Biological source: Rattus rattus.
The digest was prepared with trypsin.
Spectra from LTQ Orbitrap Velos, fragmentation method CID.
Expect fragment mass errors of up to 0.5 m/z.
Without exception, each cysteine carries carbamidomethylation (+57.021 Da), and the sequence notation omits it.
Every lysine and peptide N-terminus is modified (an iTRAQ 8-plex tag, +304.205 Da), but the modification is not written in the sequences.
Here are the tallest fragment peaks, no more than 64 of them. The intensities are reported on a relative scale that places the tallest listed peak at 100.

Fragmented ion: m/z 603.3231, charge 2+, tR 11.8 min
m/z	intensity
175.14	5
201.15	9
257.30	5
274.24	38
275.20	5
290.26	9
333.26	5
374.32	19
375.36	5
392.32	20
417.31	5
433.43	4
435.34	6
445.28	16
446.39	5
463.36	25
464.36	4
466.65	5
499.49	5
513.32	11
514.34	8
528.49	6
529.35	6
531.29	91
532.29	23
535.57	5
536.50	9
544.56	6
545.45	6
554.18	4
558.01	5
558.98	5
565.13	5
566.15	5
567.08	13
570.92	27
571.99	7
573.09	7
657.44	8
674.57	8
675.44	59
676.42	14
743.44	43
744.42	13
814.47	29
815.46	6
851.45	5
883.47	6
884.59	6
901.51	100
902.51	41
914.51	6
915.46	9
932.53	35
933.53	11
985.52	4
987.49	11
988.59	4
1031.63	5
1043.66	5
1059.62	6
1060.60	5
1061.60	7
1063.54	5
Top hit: SAPDQEVR, probability 98%
Chemical formula: C43[13C]7H84N15[15N]O18
Calculated monoisotopic mass: 1204.6355 Da
Intensity explained: 54%
Backbone bonds with an ion: 5 of 7
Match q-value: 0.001
Source protein: ADP-ribosylation factor-like protein 3 (Arl3, P37996)
Ions assigned:
ion	m/z
y1	175.14
y2	274.24
b1	392.32
a2	435.34
b2-H2O	445.28
b2-H2O isotope	446.39
b2	463.36
b2 isotope	464.36
y4-H2O	513.32
y4	531.29
y4 isotope	532.29
b4-H2O	657.44
b4	675.44
b4 isotope	676.42
y6	743.44
y6 isotope	744.42
y7	814.47
y7 isotope	815.46
b6-H2O	914.51
b6-NH3	915.46
b6	932.53
b6 isotope	933.53
b7	1031.63